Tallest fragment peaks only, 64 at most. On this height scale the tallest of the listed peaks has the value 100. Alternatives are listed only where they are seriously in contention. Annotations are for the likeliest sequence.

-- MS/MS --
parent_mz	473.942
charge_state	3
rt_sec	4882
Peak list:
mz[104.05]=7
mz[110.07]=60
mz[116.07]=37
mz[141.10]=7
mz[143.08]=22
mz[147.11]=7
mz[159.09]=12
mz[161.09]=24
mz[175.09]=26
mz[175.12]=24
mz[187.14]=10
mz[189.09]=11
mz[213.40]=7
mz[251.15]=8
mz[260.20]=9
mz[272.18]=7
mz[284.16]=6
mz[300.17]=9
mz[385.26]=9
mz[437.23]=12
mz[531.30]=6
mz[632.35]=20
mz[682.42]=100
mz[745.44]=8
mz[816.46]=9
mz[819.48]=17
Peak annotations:
m/z 175.12: y1
m/z 385.26: y3
m/z 682.42: y6
m/z 819.48: y7
m/z 189.09: b2
m/z 284.16: b3-H2O
m/z 161.09: a2
m/z 251.15: int IH
m/z 272.18: int IW-CO
m/z 300.17: int IW
m/z 437.23: int WIH
m/z 110.07: H immonium
m/z 159.09: W immonium
Candidate sequences:
#1 STIWIHPSIPLR (30%)
#2 STIWLHPSIPLR (30%)
#3 STLWLHPSIPLR (30%)
The I/L forms fit the peaks equally well.
Observed mass: 1418.804 Da

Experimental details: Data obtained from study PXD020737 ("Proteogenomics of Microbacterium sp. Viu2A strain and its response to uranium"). The sample comes from Microbacterium sp. Conditions of this sample: strain: Viu2A. The enzyme used for digestion was trypsin. Spectra were acquired on Q Exactive HF.